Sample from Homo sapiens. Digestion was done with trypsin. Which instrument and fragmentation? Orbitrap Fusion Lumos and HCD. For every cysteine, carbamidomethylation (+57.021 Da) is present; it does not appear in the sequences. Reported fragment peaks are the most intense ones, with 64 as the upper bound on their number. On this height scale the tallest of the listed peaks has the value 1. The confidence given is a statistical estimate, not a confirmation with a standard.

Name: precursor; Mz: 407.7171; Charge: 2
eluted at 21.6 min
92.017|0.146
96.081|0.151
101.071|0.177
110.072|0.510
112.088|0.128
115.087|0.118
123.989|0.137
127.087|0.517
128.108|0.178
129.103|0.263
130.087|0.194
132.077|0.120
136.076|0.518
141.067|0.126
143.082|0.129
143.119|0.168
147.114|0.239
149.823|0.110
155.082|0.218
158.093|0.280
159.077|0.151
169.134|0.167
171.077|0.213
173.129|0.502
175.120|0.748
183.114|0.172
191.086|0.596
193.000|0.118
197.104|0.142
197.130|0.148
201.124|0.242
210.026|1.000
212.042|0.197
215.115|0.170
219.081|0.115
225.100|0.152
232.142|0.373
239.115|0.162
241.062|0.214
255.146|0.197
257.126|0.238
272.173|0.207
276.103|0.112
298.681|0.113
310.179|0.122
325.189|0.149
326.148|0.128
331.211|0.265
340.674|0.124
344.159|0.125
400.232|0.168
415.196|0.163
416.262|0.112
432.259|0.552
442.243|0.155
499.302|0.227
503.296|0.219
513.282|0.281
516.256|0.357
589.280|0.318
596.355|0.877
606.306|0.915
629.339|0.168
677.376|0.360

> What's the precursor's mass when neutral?
The expression (m/z − 1.00728) × 2 evaluates to 813.420 Da.

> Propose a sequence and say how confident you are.
M(ox)APVQPR (confidence 99%)

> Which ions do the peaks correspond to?
101.071 imm. Q | 112.088 imm. R-NH3 | 155.082 b2-CH4SO | 158.093 y1-NH3 | 175.120 y1 | 191.086 a2 | 219.081 b2 | 255.146 y2-NH3 | 272.173 y2 | 298.681 y5 2+ | 325.189 int PVQ | 400.232 y3 | 499.302 y4 | 596.355 y5

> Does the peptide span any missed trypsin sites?
Missed sites: 0.

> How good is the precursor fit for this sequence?
+3.6 ppm, based on a calculated m/z of 407.7156.